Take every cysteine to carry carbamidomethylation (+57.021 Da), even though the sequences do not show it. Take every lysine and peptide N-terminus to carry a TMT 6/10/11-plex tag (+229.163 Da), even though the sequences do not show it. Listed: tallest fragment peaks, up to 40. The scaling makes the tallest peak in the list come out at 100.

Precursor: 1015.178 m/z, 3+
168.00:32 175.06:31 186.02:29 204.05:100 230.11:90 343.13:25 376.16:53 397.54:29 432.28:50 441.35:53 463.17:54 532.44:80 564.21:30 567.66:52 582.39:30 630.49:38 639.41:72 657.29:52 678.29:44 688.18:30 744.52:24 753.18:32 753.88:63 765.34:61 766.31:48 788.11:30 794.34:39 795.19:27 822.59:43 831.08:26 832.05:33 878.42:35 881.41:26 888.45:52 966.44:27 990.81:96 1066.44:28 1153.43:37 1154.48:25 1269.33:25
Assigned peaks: 376.16 is y1, 463.17 is y2, 564.21 is y3, 678.29 is y4, 765.34 is y5, 878.42 is y6, 1066.44 is y8, 1153.43 is y9, 657.29 is b4, 794.34 is b5, 397.54 is b5^2, 881.41 is b6, 441.35 is b6^2, 688.18 is b10^2, 532.44 is b8-98^2, 639.41 is b10-98^2, 966.44 is a7, 1154.48 is y9 iso1
Assignment: GLQEHSIS(+79.97)VDLDSSLSSTLSNTSK (strong, 85%); GLQEHS(+79.97)ISVDLDSSLSSTLSNTSK (very weak, 10%)
Same sequence; the site is what is uncertain.
Theoretical neutral mass: 3042.5164 Da | Share of listed intensity explained: 44% | Bonds covered: 12 of 23 | Source protein: TBC1 domain family member 1 (TBC1D1, Q86TI0)

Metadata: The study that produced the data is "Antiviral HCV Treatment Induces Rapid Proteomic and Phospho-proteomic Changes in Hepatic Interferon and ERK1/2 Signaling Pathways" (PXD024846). The sample comes from Homo sapiens. Experimental condition: material: liver biopsy; clinical group: chronic hepatitis C virus infection; treatment: before and after direct-acting antiviral therapy mixed in TMT plex. Note that the instrument was Orbitrap Fusion. The fragment scans are low resolution (about ±0.5 m/z).